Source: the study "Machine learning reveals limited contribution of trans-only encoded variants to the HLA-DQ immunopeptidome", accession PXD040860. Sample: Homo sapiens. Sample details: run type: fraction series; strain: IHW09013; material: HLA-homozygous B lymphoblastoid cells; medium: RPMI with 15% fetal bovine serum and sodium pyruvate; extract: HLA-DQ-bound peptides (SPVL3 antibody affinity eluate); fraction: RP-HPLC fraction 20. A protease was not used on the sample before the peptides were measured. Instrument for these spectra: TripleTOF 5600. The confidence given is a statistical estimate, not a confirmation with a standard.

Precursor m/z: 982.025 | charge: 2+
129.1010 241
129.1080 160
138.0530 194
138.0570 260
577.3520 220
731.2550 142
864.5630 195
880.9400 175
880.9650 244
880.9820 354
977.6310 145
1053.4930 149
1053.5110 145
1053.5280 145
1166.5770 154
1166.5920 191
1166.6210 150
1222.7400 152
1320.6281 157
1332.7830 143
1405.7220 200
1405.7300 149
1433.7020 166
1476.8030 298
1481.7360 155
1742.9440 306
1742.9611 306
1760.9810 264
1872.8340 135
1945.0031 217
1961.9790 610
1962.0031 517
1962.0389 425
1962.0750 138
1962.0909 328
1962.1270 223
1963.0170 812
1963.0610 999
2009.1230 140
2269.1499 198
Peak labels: 1053.4930 [b9], 1166.5770 [b10 +L], 1320.6281 [b12 +PG], 1433.7020 [b13 +L], 1760.9810 [b16 +AKQ], 880.9650 [b16^2], 1742.9440 [b16-18], 1405.7300 [a13], 1963.0170 [p]
What it could be:
1. APDQDEIQRLPGLAKQPS, 90%
Mods: none
Formula: C84H139N25O29
Matched intensity: 23%
Bonds covered: 5 of 17
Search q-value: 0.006
Protein: Lysosomal protective protein (CTSA, P10619)
Taxon: Homo sapiens
Observed mass: 1962.035 Da